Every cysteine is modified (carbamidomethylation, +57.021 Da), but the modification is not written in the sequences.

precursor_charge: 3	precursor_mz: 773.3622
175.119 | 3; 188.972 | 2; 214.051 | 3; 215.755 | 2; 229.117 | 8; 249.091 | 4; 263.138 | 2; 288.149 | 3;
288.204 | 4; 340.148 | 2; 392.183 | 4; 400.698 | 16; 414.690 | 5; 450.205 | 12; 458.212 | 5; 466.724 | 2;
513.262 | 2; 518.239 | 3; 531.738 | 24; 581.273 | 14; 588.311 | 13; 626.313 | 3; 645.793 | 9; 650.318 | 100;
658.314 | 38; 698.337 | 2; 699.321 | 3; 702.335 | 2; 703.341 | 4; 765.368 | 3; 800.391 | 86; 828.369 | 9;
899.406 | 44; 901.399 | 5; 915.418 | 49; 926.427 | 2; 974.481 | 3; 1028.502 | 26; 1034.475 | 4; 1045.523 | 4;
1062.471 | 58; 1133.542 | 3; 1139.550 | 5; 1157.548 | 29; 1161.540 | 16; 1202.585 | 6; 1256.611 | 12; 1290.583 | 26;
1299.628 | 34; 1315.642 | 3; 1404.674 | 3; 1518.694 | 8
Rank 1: RMPGAADEAYVEIDPDNGEIR [99%]
Mods: none; Monoisotopic mass: 2317.0645 Da; Species: Ferrimicrobium acidiphilum; Order not fixed by the main ion series: R1-M2, P3-A5, A6-D7, N17-E19
Peak annotations: 175.119 [y(1)+] | 288.204 [y(2)+] | 588.311 [y(5)+] | 703.341 [y(6)+] | 800.391 [y(7)+] | 400.698 [y(7)++] | 915.418 [y(8)+] | 458.212 [y(8)++] | 1028.502 [y(9)+] | 1157.548 [y(10)+] | 1256.611 [y(11)+] | 288.149 [b(2)+] | 513.262 [b(5)+] | 699.321 [b(7)+] | 828.369 [b(8)+] | 414.690 [b(8)++] | 899.406 [b(9)+] | 450.205 [b(9)++] | 1062.471 [b(10)+] | 531.738 [b(10)++] | 1161.540 [b(11)+] | 581.273 [b(11)++] | 1290.583 [b(12)+] | 645.793 [b(12)++] | 702.335 [b(13)++] | 1518.694 [b(14)+] | 392.183 [y(7)-NH3++] | 1034.475 [a(10)+] | 1133.542 [a(11)+] | 229.117 [int. VE] | 263.138 [int. YV]

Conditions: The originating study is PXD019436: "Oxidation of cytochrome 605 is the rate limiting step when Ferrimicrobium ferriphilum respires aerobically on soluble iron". The sample was taken from Ferrimicrobium acidiphilum DSM 19497. Sample details: strain: DSM 19497; material: cells. Proteins were digested with trypsin. Data were collected with HCD fragmentation on Orbitrap Fusion.